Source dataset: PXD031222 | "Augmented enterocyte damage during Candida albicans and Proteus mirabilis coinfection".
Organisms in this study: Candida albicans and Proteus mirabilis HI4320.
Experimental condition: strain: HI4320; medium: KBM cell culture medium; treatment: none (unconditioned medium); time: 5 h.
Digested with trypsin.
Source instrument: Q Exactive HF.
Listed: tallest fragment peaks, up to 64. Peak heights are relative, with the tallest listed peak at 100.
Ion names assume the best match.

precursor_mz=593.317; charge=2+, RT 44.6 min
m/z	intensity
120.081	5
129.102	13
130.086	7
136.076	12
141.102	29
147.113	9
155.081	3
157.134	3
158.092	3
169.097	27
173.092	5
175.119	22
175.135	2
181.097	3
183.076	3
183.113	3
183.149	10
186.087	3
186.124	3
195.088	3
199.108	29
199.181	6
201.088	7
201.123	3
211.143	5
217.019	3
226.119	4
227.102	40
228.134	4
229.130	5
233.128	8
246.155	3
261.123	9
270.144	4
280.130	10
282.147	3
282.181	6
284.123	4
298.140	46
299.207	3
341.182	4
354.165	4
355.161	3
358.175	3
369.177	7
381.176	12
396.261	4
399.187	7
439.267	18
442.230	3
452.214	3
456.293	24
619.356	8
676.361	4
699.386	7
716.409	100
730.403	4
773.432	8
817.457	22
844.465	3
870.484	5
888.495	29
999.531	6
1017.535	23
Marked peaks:
* 136.076 = immonium Y
* 141.102 = a2
* 155.081 = internal-AT-H2O
* 158.092 = y1-NH3
* 169.097 = b2
* 173.092 = internal-AT
* 175.119 = y1
* 181.097 = internal-TP-H2O
* 183.076 = internal-EA-H2O
* 183.149 = internal-PI-CO
* 199.108 = internal-TP
* 201.088 = internal-EA
* 211.143 = internal-PI
* 227.102 = internal-PE
* 229.130 = y2-NH3
* 233.128 = internal-PY-CO
* 246.155 = y2
* 261.123 = internal-PY
* 270.144 = a3
* 280.130 = b3-H2O
* 282.181 = internal-PIA
* 298.140 = b3
* 341.182 = a4
* 358.175 = internal-PYP
* 369.177 = b4
* 399.187 = internal-PEAT
* 439.267 = y4-NH3
* 452.214 = b5-H2O
* 456.293 = y4
* 619.356 = y5
* 699.386 = y6-NH3
* 716.409 = y6
* 817.457 = y7
* 870.484 = y8-H2O
* 888.495 = y8
* 999.531 = y9-H2O
* 1017.535 = y9
Possible identities:
1. APEATPYPIAR (0.99)
Molecular formula: C54H84N14O16
Theoretical neutral mass: 1184.6190 Da
Bonds covered: 8 of 10
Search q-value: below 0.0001
Species: Proteus mirabilis
Precursor neutral mass: 1184.619 Da